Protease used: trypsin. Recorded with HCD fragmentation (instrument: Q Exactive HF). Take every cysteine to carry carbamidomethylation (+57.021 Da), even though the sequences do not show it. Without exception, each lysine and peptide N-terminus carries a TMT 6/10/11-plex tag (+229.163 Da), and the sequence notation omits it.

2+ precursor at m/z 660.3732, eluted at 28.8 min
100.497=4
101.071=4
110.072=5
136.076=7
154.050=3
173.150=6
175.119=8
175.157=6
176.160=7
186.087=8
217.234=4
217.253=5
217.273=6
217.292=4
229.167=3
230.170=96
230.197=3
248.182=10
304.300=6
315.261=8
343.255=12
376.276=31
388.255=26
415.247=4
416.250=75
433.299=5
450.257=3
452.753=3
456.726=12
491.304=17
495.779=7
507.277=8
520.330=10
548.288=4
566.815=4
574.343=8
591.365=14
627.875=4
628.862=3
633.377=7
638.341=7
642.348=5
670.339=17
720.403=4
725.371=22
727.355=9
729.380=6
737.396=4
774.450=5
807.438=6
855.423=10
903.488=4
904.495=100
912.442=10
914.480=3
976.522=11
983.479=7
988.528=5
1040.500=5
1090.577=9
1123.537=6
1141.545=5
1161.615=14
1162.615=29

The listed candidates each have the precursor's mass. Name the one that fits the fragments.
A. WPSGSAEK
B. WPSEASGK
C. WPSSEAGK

Which one? B, WPSEASGK. b and y ion matches: 6 for A, 10 for B and 8 for C.

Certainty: very high, 99%
Fragment assignments:
cleaved tag	230.170
y1	376.276
a1	388.255
b1	416.250
y2	433.299
y7++	452.753
y3	520.330
y4-NH3	574.343
y4	591.365
y5	720.403
b4	729.380
y6	807.438
y7	904.495
Probably co-isolated: GYGYGQGAGTLSM[Oxidation]DK (3+, m/z 660.34): b2 450.257, y2 491.304, b3 507.277, y3 638.341, b4 670.339, y4 725.371, b6 855.423, b7 912.442, b8 983.479, b9 1040.500, b10 1141.545